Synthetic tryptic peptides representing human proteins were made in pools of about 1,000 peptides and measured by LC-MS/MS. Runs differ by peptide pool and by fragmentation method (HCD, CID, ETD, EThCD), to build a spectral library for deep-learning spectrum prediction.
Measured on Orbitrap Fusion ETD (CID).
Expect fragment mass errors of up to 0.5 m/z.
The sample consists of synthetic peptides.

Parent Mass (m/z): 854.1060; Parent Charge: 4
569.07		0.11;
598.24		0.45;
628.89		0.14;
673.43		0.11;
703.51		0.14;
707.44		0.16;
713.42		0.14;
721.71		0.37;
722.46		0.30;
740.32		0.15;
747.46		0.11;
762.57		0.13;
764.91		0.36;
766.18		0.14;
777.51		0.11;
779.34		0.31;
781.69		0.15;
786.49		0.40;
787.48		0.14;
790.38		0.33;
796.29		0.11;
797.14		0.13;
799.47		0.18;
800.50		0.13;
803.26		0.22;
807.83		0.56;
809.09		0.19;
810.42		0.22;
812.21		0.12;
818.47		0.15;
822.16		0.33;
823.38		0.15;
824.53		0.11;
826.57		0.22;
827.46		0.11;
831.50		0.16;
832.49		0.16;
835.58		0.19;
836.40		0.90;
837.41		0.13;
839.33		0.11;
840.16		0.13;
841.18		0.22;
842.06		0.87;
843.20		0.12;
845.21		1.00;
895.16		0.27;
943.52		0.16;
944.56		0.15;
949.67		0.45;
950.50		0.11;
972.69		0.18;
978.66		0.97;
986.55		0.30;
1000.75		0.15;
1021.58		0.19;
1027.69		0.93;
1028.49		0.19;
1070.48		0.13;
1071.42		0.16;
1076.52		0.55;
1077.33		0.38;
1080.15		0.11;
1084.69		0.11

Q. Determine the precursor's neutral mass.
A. Applying (m/z − 1.00728) × 4 yields 3412.395 Da.

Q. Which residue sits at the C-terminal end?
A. K, that is, lysine.

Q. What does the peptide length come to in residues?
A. Peptide length = 29 residues.

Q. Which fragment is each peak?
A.
y_25^3+: 978.66
y_26^3+: 1027.69
y_27^3+: 1076.52
y_24^3+: 949.67
y_13^2+: 786.49
b_13^2+: 764.91
b_17^2+: 986.55
y_16^2+: 943.52
b_12^2+: 707.44
b_7: 818.47
y_6: 740.32

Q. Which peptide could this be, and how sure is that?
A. GEFFSYSDHSQQDSVQEGEKPYQC[Carbamidomethyl]SEC[Carbamidomethyl]GK
Match probability: 0.99
Alternatives: n/a

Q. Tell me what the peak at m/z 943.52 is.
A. The peak at m/z 943.52 is y_16^2+: the last 16 residues (SVQEGEKPYQCSECGK), charge 2+.